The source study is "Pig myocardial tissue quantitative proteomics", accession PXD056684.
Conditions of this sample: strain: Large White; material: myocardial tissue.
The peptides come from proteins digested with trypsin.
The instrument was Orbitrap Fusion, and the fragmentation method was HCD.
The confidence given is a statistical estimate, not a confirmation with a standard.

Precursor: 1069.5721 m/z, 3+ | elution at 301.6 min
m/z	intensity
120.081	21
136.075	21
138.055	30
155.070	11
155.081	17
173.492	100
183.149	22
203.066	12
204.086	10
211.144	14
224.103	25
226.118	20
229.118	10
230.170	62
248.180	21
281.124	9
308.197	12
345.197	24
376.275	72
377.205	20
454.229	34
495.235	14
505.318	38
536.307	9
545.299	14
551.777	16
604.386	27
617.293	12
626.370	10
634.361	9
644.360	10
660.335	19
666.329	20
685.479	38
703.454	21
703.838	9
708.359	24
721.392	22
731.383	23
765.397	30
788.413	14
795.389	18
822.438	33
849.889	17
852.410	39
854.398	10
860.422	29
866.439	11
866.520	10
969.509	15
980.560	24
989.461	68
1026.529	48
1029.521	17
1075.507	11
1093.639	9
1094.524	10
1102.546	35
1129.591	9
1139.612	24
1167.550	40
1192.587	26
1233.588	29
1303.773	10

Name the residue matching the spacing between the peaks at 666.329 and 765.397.
Observed 99.068, residue mass 99.068, matched to valine (V).

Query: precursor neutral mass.
The value is 3205.694 Da, the product of (m/z − 1.00728) and 3.

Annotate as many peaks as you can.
{"y1": 376.28, "tag ion": 230.17, "b8": 1167.55, "y2": 505.32, "b5": 765.40, "y3": 604.39, "b1": 345.20, "y6": 980.56, "immonium Y": 136.08, "y4": 703.45, "b4": 666.33, "PPI internal": 308.20, "b6": 866.44, "y9": 1303.77, "y5": 866.52, "y7": 1093.64, "PPIID internal": 536.31}

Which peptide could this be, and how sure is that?
(+229.16)-N(+0.98)SAYVTWDPPIIDGGSPIINYVVEK(+229.16) (secure, 99%)

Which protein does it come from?
Titin (A0A480SN35), residues 14576 to 14600; the same sequence is also encoded elsewhere (other genes: 19).

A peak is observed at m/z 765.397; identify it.
The peak at m/z 765.397 is assigned to b5, which represents the first 5 residues (NSAYV), charge 1+.